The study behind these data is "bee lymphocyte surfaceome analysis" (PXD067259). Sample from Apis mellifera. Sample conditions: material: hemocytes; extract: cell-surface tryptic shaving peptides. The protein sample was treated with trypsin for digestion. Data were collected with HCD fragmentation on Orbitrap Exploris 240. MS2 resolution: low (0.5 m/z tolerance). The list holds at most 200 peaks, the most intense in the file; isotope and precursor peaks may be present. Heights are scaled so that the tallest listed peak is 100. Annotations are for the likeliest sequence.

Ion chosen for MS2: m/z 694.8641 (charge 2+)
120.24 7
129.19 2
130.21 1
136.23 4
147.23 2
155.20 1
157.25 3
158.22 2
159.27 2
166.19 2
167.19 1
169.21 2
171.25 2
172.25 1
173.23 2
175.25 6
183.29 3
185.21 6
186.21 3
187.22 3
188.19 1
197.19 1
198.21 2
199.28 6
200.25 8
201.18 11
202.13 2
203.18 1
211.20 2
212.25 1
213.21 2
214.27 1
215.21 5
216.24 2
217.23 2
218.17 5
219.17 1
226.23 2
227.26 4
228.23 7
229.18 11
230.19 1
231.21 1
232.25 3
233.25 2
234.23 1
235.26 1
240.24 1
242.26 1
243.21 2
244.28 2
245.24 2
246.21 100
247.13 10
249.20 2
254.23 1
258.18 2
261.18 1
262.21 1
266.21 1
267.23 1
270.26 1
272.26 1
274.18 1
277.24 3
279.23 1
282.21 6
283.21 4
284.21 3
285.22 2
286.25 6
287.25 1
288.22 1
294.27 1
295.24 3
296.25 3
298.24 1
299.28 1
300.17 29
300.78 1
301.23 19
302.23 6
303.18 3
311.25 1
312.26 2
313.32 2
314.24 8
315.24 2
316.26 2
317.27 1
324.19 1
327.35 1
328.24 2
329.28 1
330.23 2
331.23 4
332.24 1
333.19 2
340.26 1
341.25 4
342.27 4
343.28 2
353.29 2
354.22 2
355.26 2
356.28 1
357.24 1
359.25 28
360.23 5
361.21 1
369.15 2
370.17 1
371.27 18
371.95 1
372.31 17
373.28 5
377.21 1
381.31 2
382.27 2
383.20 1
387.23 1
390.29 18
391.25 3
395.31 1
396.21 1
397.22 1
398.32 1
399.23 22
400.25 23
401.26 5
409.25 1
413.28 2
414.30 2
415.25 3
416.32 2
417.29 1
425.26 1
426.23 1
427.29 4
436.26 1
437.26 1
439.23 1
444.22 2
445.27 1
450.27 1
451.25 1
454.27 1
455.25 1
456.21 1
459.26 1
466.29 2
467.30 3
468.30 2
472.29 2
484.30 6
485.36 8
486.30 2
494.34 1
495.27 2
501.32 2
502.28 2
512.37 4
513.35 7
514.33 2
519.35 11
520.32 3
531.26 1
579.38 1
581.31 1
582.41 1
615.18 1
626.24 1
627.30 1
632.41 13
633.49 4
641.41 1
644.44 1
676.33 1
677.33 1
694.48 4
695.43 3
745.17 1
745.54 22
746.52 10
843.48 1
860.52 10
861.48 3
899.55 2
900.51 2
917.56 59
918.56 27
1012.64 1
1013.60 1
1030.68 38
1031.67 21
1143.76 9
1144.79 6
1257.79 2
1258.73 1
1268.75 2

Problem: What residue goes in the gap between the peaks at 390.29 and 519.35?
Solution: The separation is 129.06, consistent with glutamate (E) at residue mass 129.04.

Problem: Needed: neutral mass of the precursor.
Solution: 1387.714 Da, calculated as (m/z − 1.00728) × 2.

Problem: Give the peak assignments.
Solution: 175.25 y1 | 232.25 y2 | 390.29 y4 | 519.35 y5 | 632.41 y6 | 745.54 y7 | 860.52 y8 | 917.56 y9 | 1030.68 y10 | 1143.76 y11 | 246.21 b2 | 359.25 b3 | 157.25 y1-H2O | 215.21 y2-NH3 | 502.28 y5-NH3 | 228.23 b2-H2O | 229.18 b2-NH3 | 341.25 b3-H2O | 342.27 b3-NH3 | 512.37 b5-NH3 | 218.17 a2 | 331.23 a3 | 360.23 b3 13C | 391.25 y4 13C | 520.32 y5 13C | 633.49 y6 13C | 746.52 y7 13C | 861.48 y8 13C | 918.56 y9 13C | 1031.67 y10 13C | 1144.79 y11 13C

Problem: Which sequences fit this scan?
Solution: MNILGDLIEGTGR - 99%

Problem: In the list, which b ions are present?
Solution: b2 and b3.

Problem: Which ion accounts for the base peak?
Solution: m/z 246.21 is identified as b2, representing the first 2 residues (MN), charge 1+.

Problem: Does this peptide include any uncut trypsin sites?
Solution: It has none.

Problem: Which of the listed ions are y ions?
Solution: y1, y2, y4, y5, y6, y7, y8, y9, y10 and y11.